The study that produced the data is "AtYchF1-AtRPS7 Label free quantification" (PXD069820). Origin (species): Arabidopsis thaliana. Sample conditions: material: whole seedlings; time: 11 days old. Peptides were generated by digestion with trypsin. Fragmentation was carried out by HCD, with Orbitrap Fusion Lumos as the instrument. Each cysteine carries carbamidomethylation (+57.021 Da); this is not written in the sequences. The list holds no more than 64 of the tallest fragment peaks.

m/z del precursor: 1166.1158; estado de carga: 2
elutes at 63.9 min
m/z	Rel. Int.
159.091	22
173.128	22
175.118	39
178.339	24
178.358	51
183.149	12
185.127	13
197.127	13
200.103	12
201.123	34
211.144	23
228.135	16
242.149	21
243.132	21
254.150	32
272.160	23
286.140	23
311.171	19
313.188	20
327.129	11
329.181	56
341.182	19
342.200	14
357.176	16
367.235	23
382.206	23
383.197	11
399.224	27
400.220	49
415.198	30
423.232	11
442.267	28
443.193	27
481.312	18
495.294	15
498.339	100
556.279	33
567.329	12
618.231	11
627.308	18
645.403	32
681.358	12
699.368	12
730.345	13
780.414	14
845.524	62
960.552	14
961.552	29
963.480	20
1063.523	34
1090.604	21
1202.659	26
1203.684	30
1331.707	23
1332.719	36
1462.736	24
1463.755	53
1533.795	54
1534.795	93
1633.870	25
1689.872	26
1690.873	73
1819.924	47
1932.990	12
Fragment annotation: 175.118: y1, 498.339: y4, 645.403: y5, 845.524: y7, 960.552: y8, 1202.659: y10, 1331.707: y11, 1462.736: y12, 1533.795: y13, 1689.872: y15, 201.123: b2, 329.181: b3, 400.220: b4, 699.368: b7, 481.312: y4-NH3, 311.171: b3-H2O, 382.206: b4-H2O, 383.197: b4-NH3, 495.294: b5-H2O, 681.358: b7-H2O, 780.414: b8-H2O, 173.128: a2, 228.135: int(GVA), 286.140: int(EGV), 313.188: int(IQA), 357.176: int(EGVA), 399.224: int(LEGV), 1332.719: y11 M+1, 1534.795: y13 M+1
Putative peptide: SIQALEGVAMELEDSLFPLLR, 99%
Mods: none | Calculated mass: 2330.2192 Da | Error: -0.9 ppm | Share of listed intensity explained: 51% | Bonds covered: 14 of 20 | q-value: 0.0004 | Measured neutral mass: 2330.217 Da | Residues whose order the peaks leave open: S1-I2, L5-E6, L12-E13, S15-L16, P18-L20